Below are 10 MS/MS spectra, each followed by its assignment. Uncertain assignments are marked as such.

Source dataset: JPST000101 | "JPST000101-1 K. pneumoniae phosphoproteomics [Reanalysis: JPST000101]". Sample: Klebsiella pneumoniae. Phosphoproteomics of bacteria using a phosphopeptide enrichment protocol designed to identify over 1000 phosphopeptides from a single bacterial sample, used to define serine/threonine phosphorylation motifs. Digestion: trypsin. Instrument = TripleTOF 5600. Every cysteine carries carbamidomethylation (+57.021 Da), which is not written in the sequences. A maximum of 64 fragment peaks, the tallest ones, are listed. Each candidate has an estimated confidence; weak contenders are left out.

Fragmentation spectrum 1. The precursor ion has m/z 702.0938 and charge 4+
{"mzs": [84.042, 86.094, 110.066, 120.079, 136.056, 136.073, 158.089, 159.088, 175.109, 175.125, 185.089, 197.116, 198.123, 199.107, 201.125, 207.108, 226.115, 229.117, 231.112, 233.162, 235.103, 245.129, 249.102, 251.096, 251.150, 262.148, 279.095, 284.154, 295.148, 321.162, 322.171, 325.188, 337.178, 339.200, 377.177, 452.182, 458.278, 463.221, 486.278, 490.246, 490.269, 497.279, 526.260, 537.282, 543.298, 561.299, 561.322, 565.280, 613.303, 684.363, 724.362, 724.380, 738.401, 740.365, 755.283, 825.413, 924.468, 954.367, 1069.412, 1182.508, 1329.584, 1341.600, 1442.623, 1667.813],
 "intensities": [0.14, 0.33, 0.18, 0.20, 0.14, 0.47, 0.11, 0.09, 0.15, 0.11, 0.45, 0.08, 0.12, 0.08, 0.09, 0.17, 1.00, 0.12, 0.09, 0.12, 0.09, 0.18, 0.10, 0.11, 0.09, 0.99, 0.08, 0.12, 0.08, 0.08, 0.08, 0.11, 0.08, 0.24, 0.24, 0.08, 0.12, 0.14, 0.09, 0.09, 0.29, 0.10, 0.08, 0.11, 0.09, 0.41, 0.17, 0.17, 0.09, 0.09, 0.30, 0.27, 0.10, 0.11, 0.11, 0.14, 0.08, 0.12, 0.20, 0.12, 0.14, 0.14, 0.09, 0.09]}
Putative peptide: TTVPQIFIDAQHIGGCDDLYALDSR - 90%
Peak assignments: y2 (262.15), y3 (377.18), y4 (490.27), y5 (561.30), y6 (724.36), y12 (1341.60), y2-17 (245.13), y5-18 (543.30), b2-18 (185.09), b13-17^2+ (724.38), a2 (175.11), TV internal (201.13), ID internal (229.12), HI internal (251.15), VPQ internal (325.19), PQI internal (339.20), DLYA internal (463.22), immonium L/I (86.09), immonium F (120.08), immonium Y (136.07)

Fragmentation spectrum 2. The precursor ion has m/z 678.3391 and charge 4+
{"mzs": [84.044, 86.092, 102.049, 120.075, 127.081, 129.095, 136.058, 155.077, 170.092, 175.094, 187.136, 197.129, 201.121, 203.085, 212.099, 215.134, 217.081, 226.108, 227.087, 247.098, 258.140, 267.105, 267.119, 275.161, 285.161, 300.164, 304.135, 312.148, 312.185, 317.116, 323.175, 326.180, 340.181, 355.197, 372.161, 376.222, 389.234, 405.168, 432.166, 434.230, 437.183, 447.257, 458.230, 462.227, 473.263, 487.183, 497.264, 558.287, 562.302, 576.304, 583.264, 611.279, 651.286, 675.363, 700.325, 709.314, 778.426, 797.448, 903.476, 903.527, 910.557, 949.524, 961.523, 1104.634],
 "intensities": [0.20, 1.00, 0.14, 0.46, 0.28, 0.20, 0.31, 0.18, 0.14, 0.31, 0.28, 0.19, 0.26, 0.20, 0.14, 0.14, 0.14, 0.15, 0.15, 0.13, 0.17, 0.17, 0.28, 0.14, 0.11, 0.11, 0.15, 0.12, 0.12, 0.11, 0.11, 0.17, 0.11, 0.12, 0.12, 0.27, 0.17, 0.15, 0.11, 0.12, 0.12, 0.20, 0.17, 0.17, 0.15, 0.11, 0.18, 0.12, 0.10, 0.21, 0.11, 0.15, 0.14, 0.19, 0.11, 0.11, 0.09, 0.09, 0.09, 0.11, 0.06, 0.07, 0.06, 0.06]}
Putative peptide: AMTLFWQHGYEATSLADLVEATGAK - 90%
Peak assignments: y4 (376.22), y5 (447.26), y6 (576.30), y7 (675.36), y9 (903.48), b2 (203.09), b3 (304.14), y2-17 (201.12), y3-17 (258.14), y6-18 (558.29), b12-18^2+ (709.31), immonium E-18 (84.04)

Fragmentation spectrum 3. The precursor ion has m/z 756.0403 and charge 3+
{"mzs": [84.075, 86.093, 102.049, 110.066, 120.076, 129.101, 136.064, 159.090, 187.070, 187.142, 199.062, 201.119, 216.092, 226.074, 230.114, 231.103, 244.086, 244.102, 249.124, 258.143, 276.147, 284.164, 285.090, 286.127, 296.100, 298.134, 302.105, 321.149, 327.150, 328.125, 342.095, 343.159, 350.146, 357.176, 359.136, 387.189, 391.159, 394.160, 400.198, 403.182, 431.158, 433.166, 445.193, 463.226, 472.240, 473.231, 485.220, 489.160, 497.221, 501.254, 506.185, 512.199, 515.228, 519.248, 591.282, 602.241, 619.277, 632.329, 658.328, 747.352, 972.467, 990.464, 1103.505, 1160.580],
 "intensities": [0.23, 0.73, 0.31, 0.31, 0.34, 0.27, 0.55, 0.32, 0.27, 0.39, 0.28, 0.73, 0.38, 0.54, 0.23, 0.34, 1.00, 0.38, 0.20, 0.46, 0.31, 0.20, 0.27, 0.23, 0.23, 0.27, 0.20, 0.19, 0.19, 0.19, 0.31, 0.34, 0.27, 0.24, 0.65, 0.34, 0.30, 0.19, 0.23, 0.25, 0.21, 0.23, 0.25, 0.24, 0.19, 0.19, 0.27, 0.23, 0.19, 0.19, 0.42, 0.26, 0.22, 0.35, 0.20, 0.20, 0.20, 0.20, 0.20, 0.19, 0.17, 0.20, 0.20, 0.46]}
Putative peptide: NEFDLSSVTIGLGWDINEEK - 90%
Peak assignments: y4 (519.25), y5 (632.33), y6 (747.35), y8 (990.46), y10 (1160.58), b3 (391.16), b4 (506.19), b5 (619.28), y2-18 (258.14), y3-18 (387.19), y8-18 (972.47), b4-17 (489.16), b5-17 (602.24), a5 (591.28), GWD internal (359.14), DLSS internal (403.18), immonium W (159.09)

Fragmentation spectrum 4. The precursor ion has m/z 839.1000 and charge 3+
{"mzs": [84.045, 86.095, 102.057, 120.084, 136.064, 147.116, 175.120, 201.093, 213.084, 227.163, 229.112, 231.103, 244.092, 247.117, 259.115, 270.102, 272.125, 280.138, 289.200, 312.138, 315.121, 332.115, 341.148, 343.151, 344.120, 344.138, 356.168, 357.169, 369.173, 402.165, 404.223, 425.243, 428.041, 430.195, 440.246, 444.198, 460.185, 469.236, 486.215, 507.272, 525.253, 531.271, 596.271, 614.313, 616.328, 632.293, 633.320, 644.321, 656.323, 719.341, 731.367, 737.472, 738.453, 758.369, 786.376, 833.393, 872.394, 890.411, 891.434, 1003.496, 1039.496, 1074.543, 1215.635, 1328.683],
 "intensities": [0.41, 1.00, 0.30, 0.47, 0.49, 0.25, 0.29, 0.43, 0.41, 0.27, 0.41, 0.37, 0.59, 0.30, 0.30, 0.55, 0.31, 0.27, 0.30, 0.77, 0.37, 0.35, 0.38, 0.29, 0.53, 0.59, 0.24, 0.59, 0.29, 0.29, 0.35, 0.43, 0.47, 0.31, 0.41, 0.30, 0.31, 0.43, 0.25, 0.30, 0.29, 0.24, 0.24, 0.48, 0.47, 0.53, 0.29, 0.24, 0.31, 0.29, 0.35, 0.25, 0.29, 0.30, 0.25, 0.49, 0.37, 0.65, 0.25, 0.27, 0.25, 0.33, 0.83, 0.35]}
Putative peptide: GADLANSFKPDVIIALGGGSPMDAAK - 90%
Peak assignments: y1 (147.12), y4 (404.22), y7 (719.34), y9 (833.39), y10 (890.41), y11 (1003.50), y12 (1074.54), b3 (244.09), b12 (1215.64), b13 (1328.68), y6-18 (614.31), y8-18 (758.37), y10-18 (872.39), b13-17^2+ (656.32), immonium L/I (86.10), immonium F (120.08)

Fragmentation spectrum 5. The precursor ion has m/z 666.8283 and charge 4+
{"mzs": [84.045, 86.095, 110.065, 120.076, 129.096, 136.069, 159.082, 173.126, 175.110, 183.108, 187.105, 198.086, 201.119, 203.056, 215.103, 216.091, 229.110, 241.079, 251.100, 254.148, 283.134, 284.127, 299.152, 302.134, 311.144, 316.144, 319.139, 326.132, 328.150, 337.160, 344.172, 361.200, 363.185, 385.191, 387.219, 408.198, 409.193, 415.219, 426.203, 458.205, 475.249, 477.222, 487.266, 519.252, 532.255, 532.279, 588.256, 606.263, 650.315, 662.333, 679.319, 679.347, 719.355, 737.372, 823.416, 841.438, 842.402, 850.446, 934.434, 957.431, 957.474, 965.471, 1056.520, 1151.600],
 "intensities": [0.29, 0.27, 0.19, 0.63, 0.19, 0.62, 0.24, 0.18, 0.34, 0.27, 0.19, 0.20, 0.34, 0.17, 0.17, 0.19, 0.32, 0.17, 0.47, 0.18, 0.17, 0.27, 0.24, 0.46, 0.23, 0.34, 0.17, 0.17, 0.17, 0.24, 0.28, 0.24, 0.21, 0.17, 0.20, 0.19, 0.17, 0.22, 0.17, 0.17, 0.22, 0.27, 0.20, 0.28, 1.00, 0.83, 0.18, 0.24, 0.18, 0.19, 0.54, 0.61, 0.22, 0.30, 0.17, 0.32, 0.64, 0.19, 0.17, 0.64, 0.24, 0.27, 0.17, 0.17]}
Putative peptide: VSDLIEAAHQSLSQEVDYFGNWR - 90%
Peak assignments: y2 (361.20), y3 (475.25), y4 (532.26), y5 (679.32), y6 (842.40), y7 (957.43), b2 (187.11), b3 (302.13), b4 (415.22), y2-17 (344.17), b3-18 (284.13), parent-18^4+ (662.33), FGN internal (319.14), AHQ internal (337.16), AAHQ internal (408.20), immonium E-18 (84.05), immonium L/I (86.10)

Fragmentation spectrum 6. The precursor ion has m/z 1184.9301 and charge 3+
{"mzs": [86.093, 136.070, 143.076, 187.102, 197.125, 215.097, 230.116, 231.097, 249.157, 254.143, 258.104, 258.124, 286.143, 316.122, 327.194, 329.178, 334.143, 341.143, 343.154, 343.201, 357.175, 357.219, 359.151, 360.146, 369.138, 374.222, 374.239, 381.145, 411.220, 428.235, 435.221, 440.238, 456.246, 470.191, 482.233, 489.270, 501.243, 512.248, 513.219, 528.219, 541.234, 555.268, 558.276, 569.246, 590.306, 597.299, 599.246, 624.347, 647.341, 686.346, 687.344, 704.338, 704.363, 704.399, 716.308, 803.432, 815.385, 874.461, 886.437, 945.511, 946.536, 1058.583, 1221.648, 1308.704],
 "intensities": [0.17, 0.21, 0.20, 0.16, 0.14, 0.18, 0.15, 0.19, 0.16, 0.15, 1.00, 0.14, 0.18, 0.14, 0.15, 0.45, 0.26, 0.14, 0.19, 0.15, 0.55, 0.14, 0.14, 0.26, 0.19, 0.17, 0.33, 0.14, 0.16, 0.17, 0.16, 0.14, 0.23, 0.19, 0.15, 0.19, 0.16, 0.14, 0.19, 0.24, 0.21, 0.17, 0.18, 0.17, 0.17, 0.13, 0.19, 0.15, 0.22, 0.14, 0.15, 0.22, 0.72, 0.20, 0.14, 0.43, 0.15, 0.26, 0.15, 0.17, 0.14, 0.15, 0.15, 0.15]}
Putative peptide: AADVVTEEANSNTEEGLTQLATSYIAAVGGTDNLK - 90%
Peak assignments: y3 (374.24), y4 (489.27), y5 (590.31), y6 (647.34), y7 (704.36), y8 (803.43), y9 (874.46), y10 (945.51), y11 (1058.58), y12 (1221.65), y13 (1308.70), b3 (258.10), b4 (357.18), b5 (456.25), b7 (686.35), b8 (815.39), y3-17 (357.22), y7-17 (687.34), a3 (230.12), TE internal (231.10), ADV internal (286.14), LTQ internal (343.20)

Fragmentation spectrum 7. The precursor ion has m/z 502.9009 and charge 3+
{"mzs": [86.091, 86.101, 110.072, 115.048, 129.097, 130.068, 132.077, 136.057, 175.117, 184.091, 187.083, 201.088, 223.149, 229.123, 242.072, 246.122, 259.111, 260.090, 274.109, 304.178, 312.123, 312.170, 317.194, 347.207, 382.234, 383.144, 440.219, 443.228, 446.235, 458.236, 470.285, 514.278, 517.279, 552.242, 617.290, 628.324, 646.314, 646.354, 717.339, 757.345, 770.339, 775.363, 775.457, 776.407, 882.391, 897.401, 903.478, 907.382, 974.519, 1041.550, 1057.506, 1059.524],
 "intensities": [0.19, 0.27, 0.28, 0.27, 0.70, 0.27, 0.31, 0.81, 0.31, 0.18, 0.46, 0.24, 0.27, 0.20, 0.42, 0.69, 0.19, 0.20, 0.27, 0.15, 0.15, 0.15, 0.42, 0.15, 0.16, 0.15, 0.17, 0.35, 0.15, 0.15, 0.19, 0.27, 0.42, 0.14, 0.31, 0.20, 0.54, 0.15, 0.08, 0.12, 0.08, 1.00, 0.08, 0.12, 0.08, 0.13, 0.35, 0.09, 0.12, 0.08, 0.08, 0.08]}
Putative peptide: SWGSDAKEEAEAAR - 99%
Peak assignments: y1 (175.12), y3 (317.19), y4 (446.24), y5 (517.28), y6 (646.31), y7 (775.36), y12^2+ (617.29), y7-18 (757.35), y8-18^2+ (443.23), a2 (246.12), GSD internal (260.09)

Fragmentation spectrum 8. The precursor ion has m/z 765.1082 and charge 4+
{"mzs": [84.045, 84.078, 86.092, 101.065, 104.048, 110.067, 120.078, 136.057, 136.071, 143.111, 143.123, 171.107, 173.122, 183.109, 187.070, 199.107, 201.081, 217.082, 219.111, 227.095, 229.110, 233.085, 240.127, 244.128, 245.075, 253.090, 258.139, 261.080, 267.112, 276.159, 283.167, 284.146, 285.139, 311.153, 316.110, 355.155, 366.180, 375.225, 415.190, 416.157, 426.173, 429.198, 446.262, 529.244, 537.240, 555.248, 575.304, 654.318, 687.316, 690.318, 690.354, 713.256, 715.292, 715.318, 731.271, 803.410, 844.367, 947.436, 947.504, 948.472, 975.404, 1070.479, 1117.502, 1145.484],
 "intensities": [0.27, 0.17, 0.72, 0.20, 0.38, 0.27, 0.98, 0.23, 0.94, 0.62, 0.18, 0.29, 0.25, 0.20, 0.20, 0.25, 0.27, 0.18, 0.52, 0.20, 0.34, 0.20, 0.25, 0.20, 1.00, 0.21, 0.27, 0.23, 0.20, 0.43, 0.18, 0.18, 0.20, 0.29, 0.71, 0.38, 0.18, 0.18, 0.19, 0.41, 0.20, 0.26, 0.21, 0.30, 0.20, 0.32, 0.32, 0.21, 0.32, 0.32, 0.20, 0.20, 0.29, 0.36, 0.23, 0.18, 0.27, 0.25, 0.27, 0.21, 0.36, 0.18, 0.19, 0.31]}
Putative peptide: GIMEGEYDHLPEQAFYMVGSIDEAVEK - 90%
Peak assignments: y2 (276.16), y3 (375.23), y4 (446.26), y5 (575.30), y6 (690.32), y7 (803.41), b10 (1145.48), b3-18 (284.15), a10 (1117.50), immonium E-18 (84.05), immonium F (120.08)

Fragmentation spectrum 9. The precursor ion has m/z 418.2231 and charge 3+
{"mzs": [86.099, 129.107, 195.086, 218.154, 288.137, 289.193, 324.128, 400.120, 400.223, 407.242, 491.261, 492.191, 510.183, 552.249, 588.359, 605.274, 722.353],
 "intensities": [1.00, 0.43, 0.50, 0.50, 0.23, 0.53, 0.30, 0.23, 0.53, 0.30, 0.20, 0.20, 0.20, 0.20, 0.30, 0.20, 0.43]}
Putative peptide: LVHGEEGLEAAK - 90%
Peak assignments: y2 (218.15), y3 (289.19), b4 (407.24), b7 (722.35), y4-18 (400.22), HG internal (195.09), HGE internal (324.13), immonium L/I (86.10)

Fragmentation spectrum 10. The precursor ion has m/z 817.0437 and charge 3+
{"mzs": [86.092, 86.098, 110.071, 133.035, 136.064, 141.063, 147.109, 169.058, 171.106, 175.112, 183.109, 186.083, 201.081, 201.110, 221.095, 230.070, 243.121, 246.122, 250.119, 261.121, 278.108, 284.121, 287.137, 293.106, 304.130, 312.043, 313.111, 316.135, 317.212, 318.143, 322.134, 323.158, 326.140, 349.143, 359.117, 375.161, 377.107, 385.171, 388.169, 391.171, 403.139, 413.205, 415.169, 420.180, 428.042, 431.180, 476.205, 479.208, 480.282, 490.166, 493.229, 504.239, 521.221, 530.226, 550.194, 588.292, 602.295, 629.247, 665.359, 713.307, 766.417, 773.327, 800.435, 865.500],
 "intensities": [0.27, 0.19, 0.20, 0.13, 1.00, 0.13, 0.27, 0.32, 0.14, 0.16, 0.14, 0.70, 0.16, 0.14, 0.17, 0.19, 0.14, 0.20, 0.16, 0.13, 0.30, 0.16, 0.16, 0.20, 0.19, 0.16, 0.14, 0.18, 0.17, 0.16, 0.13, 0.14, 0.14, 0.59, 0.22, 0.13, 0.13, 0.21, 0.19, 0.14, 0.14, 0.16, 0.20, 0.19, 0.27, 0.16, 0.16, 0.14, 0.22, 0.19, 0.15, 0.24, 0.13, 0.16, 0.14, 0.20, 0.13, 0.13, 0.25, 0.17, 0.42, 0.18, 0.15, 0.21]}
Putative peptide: NAGYTVDGGM[Oxidation]AEECIVTANYAVK - 60%
Peak assignments: y4 (480.28), y6 (665.36), y7 (766.42), b2-17 (169.06), b4-18 (388.17), immonium L/I (86.10)